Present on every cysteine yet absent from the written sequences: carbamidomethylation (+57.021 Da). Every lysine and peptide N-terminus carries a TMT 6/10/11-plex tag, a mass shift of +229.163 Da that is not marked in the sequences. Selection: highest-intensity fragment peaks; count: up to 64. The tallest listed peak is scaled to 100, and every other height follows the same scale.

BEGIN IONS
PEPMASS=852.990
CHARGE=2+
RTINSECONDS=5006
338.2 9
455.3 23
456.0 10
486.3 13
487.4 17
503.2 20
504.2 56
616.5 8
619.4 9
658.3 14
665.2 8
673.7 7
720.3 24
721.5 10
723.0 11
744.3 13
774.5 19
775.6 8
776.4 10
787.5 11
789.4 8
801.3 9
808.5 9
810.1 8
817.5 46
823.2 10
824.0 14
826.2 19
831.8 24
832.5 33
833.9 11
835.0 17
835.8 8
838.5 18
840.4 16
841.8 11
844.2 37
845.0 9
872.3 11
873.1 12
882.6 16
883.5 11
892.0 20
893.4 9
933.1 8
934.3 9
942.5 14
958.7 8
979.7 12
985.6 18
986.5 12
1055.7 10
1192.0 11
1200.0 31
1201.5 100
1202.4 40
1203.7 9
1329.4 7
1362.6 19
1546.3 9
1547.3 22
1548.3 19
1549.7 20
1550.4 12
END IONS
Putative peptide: LCLQQITDQK 99%
Cleavages seen: 7 of 9; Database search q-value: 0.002; Measured neutral mass: 1703.965 Da
Fragment matches: 503.2 = b(2); 504.2 = y(2); 720.3 = y(4); 721.5 = y(4) 13C; 744.3 = b(4); 844.2 = prec-H2O++; 872.3 = b(5); 1201.5 = b(8); 1202.4 = b(8) 13C; 1329.4 = b(9); 1362.6 = y(9)

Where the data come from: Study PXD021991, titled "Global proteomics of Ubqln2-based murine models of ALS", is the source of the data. The study's record names Homo sapiens and Mus musculus. Sample details: material: hippocampus; tmt channels: Ubqln2 knockout and wild type littermates mixed; method: TMT10-plex SPS-MS3, Orbitrap Fusion; fraction: 2. Peptides were generated by digestion with trypsin. Fragmentation was carried out by CID. Fragment masses are of low resolution, good to about 0.5 m/z.